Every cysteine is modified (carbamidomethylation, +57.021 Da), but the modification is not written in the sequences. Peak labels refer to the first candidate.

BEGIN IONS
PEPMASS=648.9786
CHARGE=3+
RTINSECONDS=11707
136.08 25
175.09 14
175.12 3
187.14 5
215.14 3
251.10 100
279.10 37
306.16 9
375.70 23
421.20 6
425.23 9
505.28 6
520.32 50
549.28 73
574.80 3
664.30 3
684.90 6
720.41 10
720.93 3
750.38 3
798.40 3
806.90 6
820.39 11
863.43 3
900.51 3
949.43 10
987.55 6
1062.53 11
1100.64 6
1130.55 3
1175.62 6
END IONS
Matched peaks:
* 175.12 = y1 +R
* 549.28 = y4 +PNY
* 664.30 = y5 +D
* 820.39 = y7 +GV
* 949.43 = y8 +E
* 1062.53 = y9 +I
* 1175.62 = y10 +I
* 798.40 = y13^2 +PWH
* 279.10 = b2 +DY
* 251.10 = a2
* 421.20 = int PWH
* 136.08 = Imm-Y
Ranked matches:
1) DYAPWHIIEGVDPNYR [very strong]
Mods: none | Elemental formula: C90H125N23O26 | Calculated mass: 1943.9166 Da | Matched intensity: 63% | Bond coverage: 9 of 15 | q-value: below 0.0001 | From protein: Polyphosphate kinase-2-related domain-containing protein (PP_1752, Q88M23) | Protein positions: 204-219 | Observed mass: 1943.914 Da

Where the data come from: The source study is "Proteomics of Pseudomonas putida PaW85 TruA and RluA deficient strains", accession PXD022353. The sample originates from Pseudomonas putida KT2440. Conditions of this sample: strain: PaW85 (KT2440 isogenic); material: whole cells; genotype: wild type; medium: M9 glucose + casamino acids; time: mid-log phase. Enzyme: trypsin. Acquisition instrument: LTQ Orbitrap XL.